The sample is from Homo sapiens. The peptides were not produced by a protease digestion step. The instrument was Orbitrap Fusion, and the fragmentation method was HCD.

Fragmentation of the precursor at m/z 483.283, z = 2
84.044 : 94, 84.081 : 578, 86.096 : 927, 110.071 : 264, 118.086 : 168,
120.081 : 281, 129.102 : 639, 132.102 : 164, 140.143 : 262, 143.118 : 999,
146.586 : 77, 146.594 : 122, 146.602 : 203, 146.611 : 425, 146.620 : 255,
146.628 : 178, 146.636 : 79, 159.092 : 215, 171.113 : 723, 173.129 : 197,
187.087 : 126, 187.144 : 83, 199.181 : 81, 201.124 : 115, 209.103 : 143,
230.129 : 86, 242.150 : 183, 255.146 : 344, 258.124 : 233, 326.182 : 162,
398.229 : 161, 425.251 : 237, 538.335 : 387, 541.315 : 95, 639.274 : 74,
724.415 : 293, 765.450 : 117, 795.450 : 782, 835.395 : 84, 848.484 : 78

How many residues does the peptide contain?
Residue count: 9.

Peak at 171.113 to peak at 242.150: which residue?
A difference of 71.037 is observed; it matches alanine (A), residue mass 71.037.

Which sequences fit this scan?
AVAWLVAHV - 99%

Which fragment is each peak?
imm. L/I = 86.10 | imm. H = 110.07 | y(1)+ = 118.09 | a(2)+ = 143.12 | imm. W = 159.09 | b(2)+ = 171.11 | int AH = 209.10 | int AW-CO = 230.13 | b(3)+ = 242.15 | y(2)+ = 255.15 | int AW = 258.12 | y(3)+ = 326.18 | y(7)++ = 398.23 | y(4)+ = 425.25 | y(5)+ = 538.34 | b(5)+ = 541.32 | y(6)+ = 724.42 | y(7)+ = 795.45 | b(8)+ = 848.48

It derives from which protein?
Mediator of RNA polymerase II transcription subunit 24 (MED24, O75448), residues 620 to 628.

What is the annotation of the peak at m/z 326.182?
The annotation at m/z 326.182 is y(3)+, which stands for the last 3 residues (AHV), charge 1+.